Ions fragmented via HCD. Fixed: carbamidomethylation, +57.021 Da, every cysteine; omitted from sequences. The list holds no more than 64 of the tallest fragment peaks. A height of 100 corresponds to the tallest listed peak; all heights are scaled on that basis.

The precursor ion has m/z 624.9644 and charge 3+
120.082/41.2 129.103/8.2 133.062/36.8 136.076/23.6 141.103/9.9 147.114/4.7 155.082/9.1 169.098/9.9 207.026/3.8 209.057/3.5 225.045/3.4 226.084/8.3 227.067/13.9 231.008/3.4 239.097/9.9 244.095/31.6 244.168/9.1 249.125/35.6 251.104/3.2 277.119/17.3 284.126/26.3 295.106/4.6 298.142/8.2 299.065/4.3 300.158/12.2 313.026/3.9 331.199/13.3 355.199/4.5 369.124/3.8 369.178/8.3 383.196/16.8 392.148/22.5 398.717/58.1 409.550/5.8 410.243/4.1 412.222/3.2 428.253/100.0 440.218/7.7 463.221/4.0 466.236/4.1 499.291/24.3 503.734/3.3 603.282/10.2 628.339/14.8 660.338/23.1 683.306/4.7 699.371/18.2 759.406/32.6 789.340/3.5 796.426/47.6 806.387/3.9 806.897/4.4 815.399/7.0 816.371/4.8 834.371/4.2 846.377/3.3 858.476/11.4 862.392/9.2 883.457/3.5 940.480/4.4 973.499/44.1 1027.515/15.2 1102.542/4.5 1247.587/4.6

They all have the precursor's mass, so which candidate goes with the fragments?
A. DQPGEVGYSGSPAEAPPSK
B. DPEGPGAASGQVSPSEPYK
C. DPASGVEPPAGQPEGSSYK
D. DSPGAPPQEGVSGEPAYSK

Candidate A, DQPGEVGYSGSPAEAPPSK.

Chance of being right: 99%
Peak identities: 129.103 y1-H2O | 136.076 immonium Y | 141.103 int(PA-CO) | 147.114 y1 | 155.082 int(PG) | 169.098 int(PA) | 226.084 b2-H2O | 227.067 b2-NH3 | 244.095 b2 | 251.104 int(YS) | 284.126 int(PGE) | 298.142 int(PAE) | 331.199 y3 | 369.178 int(PAEA) | 383.196 int(PGEV) | 398.717 y8²⁺ | 410.243 y4-H2O | 428.253 y4 | 440.218 int(PGEVG) | 466.236 int(PAEAP) | 499.291 y5 | 603.282 int(PGEVGY) | 628.339 y6 | 683.306 b7 | 699.371 y7 | 796.426 y8 | 806.387 y17-H2O²⁺ | 815.399 y17²⁺ | 846.377 b8 | 883.457 y9 | 940.480 y10 | 1027.515 y11 | 1247.587 y13